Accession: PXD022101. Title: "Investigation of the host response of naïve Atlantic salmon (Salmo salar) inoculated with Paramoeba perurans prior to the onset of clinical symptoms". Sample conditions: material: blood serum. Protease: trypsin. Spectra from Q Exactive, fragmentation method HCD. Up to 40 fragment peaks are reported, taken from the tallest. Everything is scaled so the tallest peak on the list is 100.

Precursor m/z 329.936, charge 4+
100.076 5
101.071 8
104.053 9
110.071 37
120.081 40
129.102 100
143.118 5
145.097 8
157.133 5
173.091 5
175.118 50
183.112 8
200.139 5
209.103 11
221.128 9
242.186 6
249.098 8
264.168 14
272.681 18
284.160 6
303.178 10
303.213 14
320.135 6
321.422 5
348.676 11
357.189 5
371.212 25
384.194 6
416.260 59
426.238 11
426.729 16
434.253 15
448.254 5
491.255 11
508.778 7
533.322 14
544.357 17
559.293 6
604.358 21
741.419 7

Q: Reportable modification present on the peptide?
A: No, nothing to report.

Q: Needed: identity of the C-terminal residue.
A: Residue: arginine (R).

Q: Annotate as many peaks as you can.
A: 175.118 is y1, 303.213 is y2, 434.253 is y3, 533.322 is y4, 604.358 is y5, 741.419 is y6, 371.212 is y6++, 508.778 is y8++, 559.293 is y9++, 200.139 is b2, 448.254 is b4, 357.189 is b6++, 426.729 is y7-NH3++, 183.112 is b2-NH3, 284.160 is b3-NH3, 348.676 is b6-NH3++, 384.194 is b7-NH3++, 145.097 is AT-CO internal, 173.091 is AT internal, 209.103 is HA internal, 101.071 is immonium Q, 104.053 is immonium M, 110.071 is immonium H, 120.081 is immonium F

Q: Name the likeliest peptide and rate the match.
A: KATFQHAVMKR
Estimated confidence: 99%
Not ruled out: none found

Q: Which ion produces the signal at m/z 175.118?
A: m/z 175.118 is identified as y1, representing the last residue (R), charge 1+.

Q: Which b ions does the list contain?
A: b2, b4 and b6.

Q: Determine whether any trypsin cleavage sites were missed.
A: The chain stayed uncut after K1 and K10, which makes 2.

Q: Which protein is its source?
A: Albumin 1 (alb1, P21848), residues 200 to 210.